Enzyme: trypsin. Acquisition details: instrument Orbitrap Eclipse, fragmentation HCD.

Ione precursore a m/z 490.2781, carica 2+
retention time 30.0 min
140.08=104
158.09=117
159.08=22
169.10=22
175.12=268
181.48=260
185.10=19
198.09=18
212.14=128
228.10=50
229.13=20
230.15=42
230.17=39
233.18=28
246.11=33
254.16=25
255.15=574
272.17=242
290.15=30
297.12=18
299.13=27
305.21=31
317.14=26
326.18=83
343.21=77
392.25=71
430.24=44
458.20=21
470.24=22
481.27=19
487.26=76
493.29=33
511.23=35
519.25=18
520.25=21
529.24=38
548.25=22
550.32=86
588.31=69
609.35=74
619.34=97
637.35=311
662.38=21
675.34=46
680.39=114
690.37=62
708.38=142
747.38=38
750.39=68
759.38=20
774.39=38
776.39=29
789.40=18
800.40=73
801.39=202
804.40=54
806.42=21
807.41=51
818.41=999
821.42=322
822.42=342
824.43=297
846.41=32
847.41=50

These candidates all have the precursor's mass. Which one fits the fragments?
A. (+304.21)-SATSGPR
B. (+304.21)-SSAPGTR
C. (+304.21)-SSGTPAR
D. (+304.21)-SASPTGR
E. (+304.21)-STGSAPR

E

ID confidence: 0.99
Ion assignments:
m/z 158.09: y1-NH3
m/z 175.12: y1
m/z 228.10: internal-TGS-H2O
m/z 246.11: internal-TGS
m/z 254.16: y2-H2O
m/z 255.15: y2-NH3
m/z 272.17: y2
m/z 305.21: whole tag
m/z 317.14: internal-TGSA
m/z 326.18: y3-NH3
m/z 343.21: y3
m/z 392.25: b1
m/z 430.24: y4
m/z 470.24: y5-NH3
m/z 481.27: p-H2O 2+
m/z 487.26: y5
m/z 493.29: b2
m/z 550.32: b3
m/z 588.31: y6
m/z 609.35: a4
m/z 619.34: b4-H2O
m/z 637.35: b4
m/z 680.39: a5
m/z 690.37: b5-H2O
m/z 708.38: b5